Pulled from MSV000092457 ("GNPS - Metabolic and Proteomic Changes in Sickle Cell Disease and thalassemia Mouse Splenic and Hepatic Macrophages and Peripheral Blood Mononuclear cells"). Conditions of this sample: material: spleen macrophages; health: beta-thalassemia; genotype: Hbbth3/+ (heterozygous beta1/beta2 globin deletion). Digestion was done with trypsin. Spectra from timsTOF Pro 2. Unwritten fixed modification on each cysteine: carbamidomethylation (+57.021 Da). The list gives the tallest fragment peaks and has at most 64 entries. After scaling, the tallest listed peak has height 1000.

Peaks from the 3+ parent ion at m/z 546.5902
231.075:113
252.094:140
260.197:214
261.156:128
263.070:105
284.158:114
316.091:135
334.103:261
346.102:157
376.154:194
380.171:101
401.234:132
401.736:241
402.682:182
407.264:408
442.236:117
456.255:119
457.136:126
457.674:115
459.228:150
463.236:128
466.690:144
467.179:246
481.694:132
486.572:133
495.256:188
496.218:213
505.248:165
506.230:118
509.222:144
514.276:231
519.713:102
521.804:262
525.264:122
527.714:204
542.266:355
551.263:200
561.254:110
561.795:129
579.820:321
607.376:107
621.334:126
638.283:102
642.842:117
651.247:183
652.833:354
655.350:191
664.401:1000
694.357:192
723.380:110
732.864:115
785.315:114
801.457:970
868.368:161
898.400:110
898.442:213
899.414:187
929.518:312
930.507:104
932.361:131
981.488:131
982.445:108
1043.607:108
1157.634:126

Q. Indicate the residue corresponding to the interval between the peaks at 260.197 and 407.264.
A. That is a gap of 147.067, so it matches phenylalanine (F) (residue mass 147.068).

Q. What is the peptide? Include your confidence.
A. GEM[Oxidation]M[Oxidation]DLQHGSLFLK (confidence 0.99)

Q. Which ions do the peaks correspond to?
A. y(2) at 260.20, y(3) at 407.26, y(5) at 607.38, y(6) at 664.40, y(7) at 801.46, y(7)²⁺ at 401.23, y(8) at 929.52, y(9)²⁺ at 521.80, y(10) at 1157.63, y(11)²⁺ at 652.83, b(3) at 334.10, y(8)-H2O²⁺ at 456.26, b(3)-H2O at 316.09, int. M[Oxidation]DL at 376.15

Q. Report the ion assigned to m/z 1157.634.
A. It is y(10) at m/z 1157.634: the last 10 residues (DLQHGSLFLK), charge 1+.

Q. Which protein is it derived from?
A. L-lactate dehydrogenase A chain (Ldha, P06151), residues 60 to 73.

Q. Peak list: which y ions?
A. y2, y3, y5, y6, y7, y8, y9, y10 and y11.

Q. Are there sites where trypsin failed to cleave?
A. Zero.